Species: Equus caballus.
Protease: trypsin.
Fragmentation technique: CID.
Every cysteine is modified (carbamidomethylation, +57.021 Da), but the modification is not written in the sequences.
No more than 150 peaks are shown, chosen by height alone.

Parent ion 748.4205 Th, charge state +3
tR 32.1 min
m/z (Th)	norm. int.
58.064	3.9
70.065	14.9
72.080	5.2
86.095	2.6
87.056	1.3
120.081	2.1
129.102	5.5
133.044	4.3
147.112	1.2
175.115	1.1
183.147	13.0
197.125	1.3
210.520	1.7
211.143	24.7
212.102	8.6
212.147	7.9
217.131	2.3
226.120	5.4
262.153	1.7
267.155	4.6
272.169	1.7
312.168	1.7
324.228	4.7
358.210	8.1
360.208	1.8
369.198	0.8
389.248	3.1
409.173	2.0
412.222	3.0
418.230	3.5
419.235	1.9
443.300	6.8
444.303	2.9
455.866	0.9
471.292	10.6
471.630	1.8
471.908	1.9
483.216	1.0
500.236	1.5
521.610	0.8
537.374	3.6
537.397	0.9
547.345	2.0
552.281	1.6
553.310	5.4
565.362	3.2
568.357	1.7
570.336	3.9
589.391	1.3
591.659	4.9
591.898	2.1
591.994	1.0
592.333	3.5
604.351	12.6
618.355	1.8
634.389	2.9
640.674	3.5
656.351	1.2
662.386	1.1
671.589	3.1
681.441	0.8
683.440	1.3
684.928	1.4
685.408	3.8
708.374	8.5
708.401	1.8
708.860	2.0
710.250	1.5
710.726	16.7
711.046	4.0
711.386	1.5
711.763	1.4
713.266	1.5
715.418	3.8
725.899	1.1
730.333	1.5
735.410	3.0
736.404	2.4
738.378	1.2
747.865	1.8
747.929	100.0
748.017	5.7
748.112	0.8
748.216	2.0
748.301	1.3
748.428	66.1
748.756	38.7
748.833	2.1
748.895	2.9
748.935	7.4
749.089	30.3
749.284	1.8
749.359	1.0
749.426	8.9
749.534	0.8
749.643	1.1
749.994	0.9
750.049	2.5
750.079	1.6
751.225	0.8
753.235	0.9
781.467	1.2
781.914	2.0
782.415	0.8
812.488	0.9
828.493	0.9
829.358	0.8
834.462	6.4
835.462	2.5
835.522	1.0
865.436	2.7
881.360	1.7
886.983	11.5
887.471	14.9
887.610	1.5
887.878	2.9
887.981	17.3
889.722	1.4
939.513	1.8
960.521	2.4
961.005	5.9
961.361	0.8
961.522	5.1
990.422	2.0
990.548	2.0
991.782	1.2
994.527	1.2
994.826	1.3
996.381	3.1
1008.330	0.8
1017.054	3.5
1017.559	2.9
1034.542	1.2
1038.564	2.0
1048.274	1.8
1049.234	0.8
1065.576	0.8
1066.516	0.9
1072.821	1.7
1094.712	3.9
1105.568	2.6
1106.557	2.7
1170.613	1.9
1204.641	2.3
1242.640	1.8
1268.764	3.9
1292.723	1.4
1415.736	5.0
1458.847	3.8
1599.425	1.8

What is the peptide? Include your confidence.
IPIFPLFPNVDGVVMGKPFR, 99%

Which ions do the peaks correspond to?
imm P: 70.07
imm V: 72.08
imm L/I: 86.10
imm N: 87.06
imm F: 120.08
a2: 183.15
b2: 211.14
b2+i: 212.15
b3: 324.23
PIF internal: 358.21
a4: 443.30
a4+i: 444.30
b4: 471.29
PNVDG internal: 483.22
y4: 547.35
b5: 568.36
y5: 604.35
y17³⁺: 640.67
b6: 681.44
y13²⁺: 708.37
y19³⁺: 710.73
PIFPLF internal: 715.42
y6: 735.41
y14²⁺: 781.91
y14²⁺+i: 782.42
b7: 828.49
y7: 834.46
y7+i: 835.46
y16²⁺: 886.98
y17²⁺: 960.52
b18²⁺: 961.52
y9: 990.55
y18²⁺: 1017.05
y18²⁺+i: 1017.56
y19²⁺: 1065.58
y10: 1105.57
y11: 1204.64
b12-H2O: 1292.72
y13: 1415.74